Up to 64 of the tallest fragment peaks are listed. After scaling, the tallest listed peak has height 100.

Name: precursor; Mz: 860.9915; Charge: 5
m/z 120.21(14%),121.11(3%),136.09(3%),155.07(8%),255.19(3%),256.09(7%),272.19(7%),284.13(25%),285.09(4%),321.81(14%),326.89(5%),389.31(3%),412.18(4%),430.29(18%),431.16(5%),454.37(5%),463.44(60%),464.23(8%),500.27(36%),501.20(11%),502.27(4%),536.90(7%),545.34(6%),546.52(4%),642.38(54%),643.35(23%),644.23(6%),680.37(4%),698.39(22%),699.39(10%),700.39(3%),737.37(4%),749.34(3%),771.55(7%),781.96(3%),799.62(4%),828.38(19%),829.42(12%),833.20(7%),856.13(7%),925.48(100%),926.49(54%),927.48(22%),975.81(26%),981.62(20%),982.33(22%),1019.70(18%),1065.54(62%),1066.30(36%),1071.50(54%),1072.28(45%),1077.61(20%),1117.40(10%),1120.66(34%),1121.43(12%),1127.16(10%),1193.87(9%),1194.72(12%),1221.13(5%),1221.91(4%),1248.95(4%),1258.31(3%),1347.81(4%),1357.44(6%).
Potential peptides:
1) RDLDPTPADQYSGPSEHRTFDHSASSSLSSFPGEPDSAPR | 90%
PTMs: none | Chemical formula: C182H270N54O68 | Theoretical neutral mass: 4299.9329 Da | Intensity explained: 48% | Bonds covered: 10 of 39 | Neutral mass: 4299.921 Da
Ions assigned: immonium F (120.21) | immonium Y (136.09) | y6^2 (321.81) | y4-18 (412.18) | y4 (430.29) | y4 iso1 (431.16) | y9^2 (463.44) | b4 (500.27) | b4 iso1 (501.20) | y10^2 (536.90) | y5 (545.34) | y6 (642.38) | y6 iso1 (643.35) | b6 (698.39) | b6 iso1 (699.39) | y7 (771.55) | y8 (828.38) | y8 iso1 (829.42) | y9 (925.48) | y9 iso1 (926.49) | b20-18^2 (1127.16) | b21^2 (1193.87)

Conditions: Derived from Mus musculus. Recorded for this sample: strain: TX1072 female embryonic stem cell line or derived clone; material: embryonic stem cell nuclear extract; extract: anti-FLAG immunoprecipitation, on-bead digest. Cleaved with trypsin. Run on Orbitrap Fusion, fragmented with HCD. Fragment tolerance: 0.5 m/z.